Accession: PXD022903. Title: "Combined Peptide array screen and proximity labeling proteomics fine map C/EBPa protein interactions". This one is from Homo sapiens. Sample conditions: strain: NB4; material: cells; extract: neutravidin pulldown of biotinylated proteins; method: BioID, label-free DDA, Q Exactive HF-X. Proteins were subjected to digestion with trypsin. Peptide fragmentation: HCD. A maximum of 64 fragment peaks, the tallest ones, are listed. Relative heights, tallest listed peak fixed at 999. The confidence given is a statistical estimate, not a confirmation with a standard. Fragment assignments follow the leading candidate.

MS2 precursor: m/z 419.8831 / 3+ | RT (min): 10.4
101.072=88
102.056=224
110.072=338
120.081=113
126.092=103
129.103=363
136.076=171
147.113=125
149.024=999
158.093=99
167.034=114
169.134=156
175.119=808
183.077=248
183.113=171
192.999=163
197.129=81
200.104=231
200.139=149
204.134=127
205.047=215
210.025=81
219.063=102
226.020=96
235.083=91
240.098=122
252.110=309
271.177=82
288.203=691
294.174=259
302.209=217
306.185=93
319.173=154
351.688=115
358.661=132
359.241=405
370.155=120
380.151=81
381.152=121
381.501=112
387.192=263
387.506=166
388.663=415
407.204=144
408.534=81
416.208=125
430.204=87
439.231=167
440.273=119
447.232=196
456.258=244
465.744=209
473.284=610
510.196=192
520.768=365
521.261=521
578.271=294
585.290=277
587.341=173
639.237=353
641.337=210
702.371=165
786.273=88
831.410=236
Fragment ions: y1 +R = 175.119 | y3 +HK = 440.273 | y4 +F = 587.341 | y4^2 = 294.174 | y5 +D = 702.371 | y5^2 = 351.688 | y6 +E = 831.410 | y6^2 = 416.208 | y7^2 +V = 465.744 | b2 +AQ = 200.104 | y1-17 = 158.093 | y6-18^2 = 407.204 | y8-18^2 = 520.768 | y8-17^2 = 521.261 | y9-17^2 = 585.290 | b2-17 = 183.077 | immonium Q = 101.072 | immonium E = 102.056 | immonium H = 110.072 | immonium F = 120.081
Interpretation: AQQVEDFHKR
ID confidence: 99%
Precursor mass error: +1.0 ppm | Intensity explained: 34% | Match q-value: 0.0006 | Protein: Targeting protein for Xklp2 (TPX2, Q9ULW0) | Protein positions: 328-337 | Taxon: Homo sapiens | Neutral mass: 1256.627 Da | Specificity: one end was not made by the enzyme | Residues the ladder does not order: A1-Q2, H8-K9